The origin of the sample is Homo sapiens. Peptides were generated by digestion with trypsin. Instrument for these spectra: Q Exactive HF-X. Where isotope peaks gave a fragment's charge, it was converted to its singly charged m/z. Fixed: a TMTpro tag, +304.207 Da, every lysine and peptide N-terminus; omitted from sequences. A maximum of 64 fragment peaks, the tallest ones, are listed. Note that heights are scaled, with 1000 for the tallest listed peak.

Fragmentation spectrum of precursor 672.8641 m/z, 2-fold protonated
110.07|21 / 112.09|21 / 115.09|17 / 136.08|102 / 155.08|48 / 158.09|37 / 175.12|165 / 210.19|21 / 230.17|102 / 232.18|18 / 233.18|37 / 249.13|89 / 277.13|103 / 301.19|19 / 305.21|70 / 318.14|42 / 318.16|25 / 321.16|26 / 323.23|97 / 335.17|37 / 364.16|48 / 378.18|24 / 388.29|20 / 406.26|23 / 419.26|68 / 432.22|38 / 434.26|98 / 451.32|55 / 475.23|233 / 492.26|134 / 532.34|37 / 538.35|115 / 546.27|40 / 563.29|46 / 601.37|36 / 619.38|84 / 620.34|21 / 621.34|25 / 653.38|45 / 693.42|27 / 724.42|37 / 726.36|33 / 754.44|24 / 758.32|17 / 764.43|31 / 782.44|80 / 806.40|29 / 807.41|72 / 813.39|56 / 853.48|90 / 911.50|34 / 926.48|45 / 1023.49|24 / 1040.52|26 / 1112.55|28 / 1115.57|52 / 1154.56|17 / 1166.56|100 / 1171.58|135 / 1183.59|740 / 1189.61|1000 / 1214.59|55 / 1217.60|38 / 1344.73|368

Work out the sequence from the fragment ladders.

At charge 2+, a precursor m/z of 672.8641 gives a neutral mass of 1343.714 Da.

We read the y series from the C-terminus, starting from water plus a proton (19.018):
y1 175.12: +156.10 = R
y? 492.26: +317.14 = a gap, left open
y? 563.29: +71.03 = A
y? 726.36: +163.07 = Y
y? 813.39: +87.03 = S
y? 926.48: +113.09 = L/I
Difference between MH+ and the last y ion: 418.24 = N with the terminal +304.21

b series, N-terminal end first, starting from the mass of a proton (1.007):
b1 419.26: +418.25 = N with the terminal +304.21
b2 532.34: +113.08 = L/I
b3 619.38: +87.04 = S
b4 782.44: +163.06 = Y
b5 853.48: +71.04 = A

The steps fix NLSYA[gap 317.14]R, where a mass stands for residues that they leave open. Leu and Ile weigh the same, so both are written L.

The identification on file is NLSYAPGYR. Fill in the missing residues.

The gap of 317.14 is PGY, calculated 317.138.
The whole peptide comes to 1343.716 Da, against 1343.714 measured.

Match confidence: 99%
Marked peaks: 175.12 (y1) | 492.26 (y4) | 563.29 (y5) | 726.36 (y6) | 813.39 (y7) | 926.48 (y8) | 419.26 (b1) | 532.34 (b2) | 619.38 (b3) | 782.44 (b4) | 853.48 (b5) | 158.09 (y1-NH3) | 321.16 (y2-NH3) | 378.18 (y3-NH3) | 475.23 (y4-NH3) | 546.27 (y5-NH3) | 601.37 (b3-H2O) | 764.43 (b4-H2O) | 754.44 (a4) | 1344.73 (precursor) | 318.14 (internal PGY) | 112.09 (Imm-R-NH3) | 136.08 (Imm-Y) | 305.21 (tag ion)